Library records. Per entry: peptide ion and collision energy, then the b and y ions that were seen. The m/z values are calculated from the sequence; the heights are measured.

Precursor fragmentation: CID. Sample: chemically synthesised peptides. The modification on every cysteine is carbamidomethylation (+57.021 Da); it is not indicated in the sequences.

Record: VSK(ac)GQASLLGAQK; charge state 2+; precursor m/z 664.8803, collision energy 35
275.1714 11 y2
307.1689 3 b6^2
315.2027 3 y6^2
346.2085 12 y3
357.2133 10 b3
358.7187 2 y7^2
394.2372 1 y8^2
403.2299 84 y4
414.2347 7 b4
458.2665 3 y9^2
463.7689 3 b9^2
486.7773 3 y10^2
492.2797 2 b10^2
516.3140 52 y5
527.7982 1 b11^2
542.2933 15 b5
571.8300 87 y11^2
591.8275 4 b12^2
613.3304 15 b6
615.3461 36 y12^2
629.3981 27 y6
700.3624 4 b7
716.4301 59 y7
787.4672 61 y8
813.4465 18 b8
915.5258 22 y9
926.5306 40 b9
972.5472 100 y10
983.5520 9 b10
1054.5891 21 b11
1142.6528 5 y11
1182.6477 20 b12

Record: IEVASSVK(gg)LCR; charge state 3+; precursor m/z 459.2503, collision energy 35
175.1190 3 y1
243.1339 35 b2
335.1496 11 y2
342.2024 4 b3
345.6894 19 y4^2
395.2236 7 y5^2
413.2395 2 b4
438.7396 3 y6^2
448.2337 23 y3
482.2556 15 y7^2
500.2715 2 b5
517.7742 18 y8^2
567.3084 100 y9^2
587.3035 3 b6
631.8297 39 y10^2
686.3719 4 b7
690.3716 9 y4
789.4399 1 y5
876.4720 1 y6
963.5040 1 y7

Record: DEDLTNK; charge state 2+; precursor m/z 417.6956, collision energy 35
147.1128 6 y1
245.0768 42 b2
261.1557 7 y2
295.6609 1 y5^2
360.1038 18 b3
362.2034 25 y3
473.1878 9 b4
475.2875 15 y4
574.2355 5 b5
590.3144 100 y5
688.2784 3 b6

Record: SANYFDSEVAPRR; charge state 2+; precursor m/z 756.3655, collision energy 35
273.1194 5 b3
364.2141 1 y6^2
407.7301 100 y7^2
428.2728 11 y3
436.1827 12 b4
465.2436 6 y8^2
499.3099 10 y4
538.7778 11 y9^2
583.2511 5 b5
598.3784 19 y5
620.3094 12 y10^2
669.3097 10 b12^2
677.3309 19 y11^2
698.2780 22 b6
712.8495 4 y12^2
727.4210 5 y6
785.3101 4 b7
814.4530 91 y7
914.3527 4 b8
929.4799 7 y8
1013.4211 3 b9
1076.5483 6 y9
1084.4581 3 b10
1239.6117 2 y10
1337.6121 18 b12

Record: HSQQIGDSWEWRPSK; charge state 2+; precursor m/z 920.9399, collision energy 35
331.1976 8 y3
353.1568 8 b3
427.1936 4 b8^2
481.2154 12 b4
487.2987 12 y4
538.2696 4 y8^2
594.2994 21 b5
595.7831 8 y9^2
673.3780 62 y5
755.8447 12 b12^2
766.3478 54 b7
802.4206 17 y6
808.8944 12 y13^2
847.8871 25 b14^2
852.4105 38 y14^2
853.3799 8 b8
988.4999 8 y7
1039.4592 8 b9
1075.5320 100 y8
1168.5018 42 b10
1190.5588 12 y9
1247.5803 54 y10
1354.5811 17 b11
1360.6644 29 y11
1488.7230 17 y12
1510.6823 17 b12
1616.7816 12 y13
1703.8136 8 y14

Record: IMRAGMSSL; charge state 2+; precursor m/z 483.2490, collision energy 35
219.1339 48 y2
245.1318 14 b2
306.1660 24 y3
330.6696 2 b6^2
361.1867 5 y7^2
374.1856 4 b7^2
401.2329 49 b3
417.7017 100 b8^2
426.7069 24 y8^2
437.2065 10 y4
472.2701 16 b4
494.2279 2 y5
529.2915 14 b5
565.2650 30 y6
660.3320 92 b6
721.3661 89 y7
747.3640 76 b7
834.3961 72 b8
852.4066 24 y8

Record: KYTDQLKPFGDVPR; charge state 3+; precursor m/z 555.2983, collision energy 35
175.1190 1 y1
272.1717 2 y2
292.1656 2 b2
345.6821 1 y6^2
371.2401 23 y3
394.2085 54 y7^2
439.2425 1 b7^2
458.2560 9 y8^2
486.2671 2 y4
487.7689 1 b8^2
508.2402 12 b4
514.7980 2 y9^2
543.2885 28 y5
578.8273 15 y10^2
636.2988 9 b5
647.3273 18 b11^2
686.8646 41 y12^2
690.3569 10 y6
696.8615 1 b12^2
749.3828 21 b6
768.3963 100 y13^2
787.4097 62 y7
877.4778 18 b7
915.5047 3 y8

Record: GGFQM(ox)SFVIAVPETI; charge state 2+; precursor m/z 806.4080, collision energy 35
459.2449 75 y4
537.2126 2 b5
558.3134 30 y5
629.3505 23 y6
742.4345 27 y7
771.3130 9 b7
841.5029 6 y8
870.3815 16 b8
983.4655 34 b9
988.5714 2 y9
1054.5027 34 b10
1075.6034 3 y10
1153.5710 100 b11
1222.6388 2 y11
1379.6664 2 b13

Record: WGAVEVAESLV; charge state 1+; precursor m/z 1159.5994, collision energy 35
543.2562 5 b5
617.3505 3 y6
642.3246 15 b6
713.3617 11 b7
842.4043 37 b8
929.4363 33 b9
1042.5204 100 b10

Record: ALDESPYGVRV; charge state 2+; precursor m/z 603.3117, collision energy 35
185.1284 7 b2
274.1874 38 y2
300.1554 12 b3
345.7003 2 y6^2
373.2558 5 y3
389.2163 2 y7^2
429.1980 13 b4
430.2773 18 y4
511.2511 9 y9^2
516.2300 32 b5
544.7722 36 b10^2
567.7931 5 y10^2
593.3406 5 y5
613.2828 1 b6
690.3933 100 y6
776.3461 7 b7
777.4254 49 y7
833.3676 3 b8
906.4680 14 y8
932.4360 33 b9
1021.4949 38 y9

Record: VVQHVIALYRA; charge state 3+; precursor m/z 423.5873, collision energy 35
199.1441 24 b2
246.1561 3 y2
261.6554 11 y4^2
282.1686 5 b5^2
297.1739 12 y5^2
327.2027 2 b3
338.7107 34 b6^2
353.7159 6 y6^2
374.2292 27 b7^2
403.2502 3 y7^2
409.2194 52 y3
430.7713 6 b8^2
464.2616 7 b4
471.7796 9 y8^2
512.3029 2 b9^2
522.3035 39 y4
535.8089 100 y9^2
563.3300 23 b5
585.3431 42 y10^2
590.3535 5 b10^2
593.3406 84 y5
676.4141 11 b6
706.4246 8 y6
747.4512 14 b7
805.4930 3 y7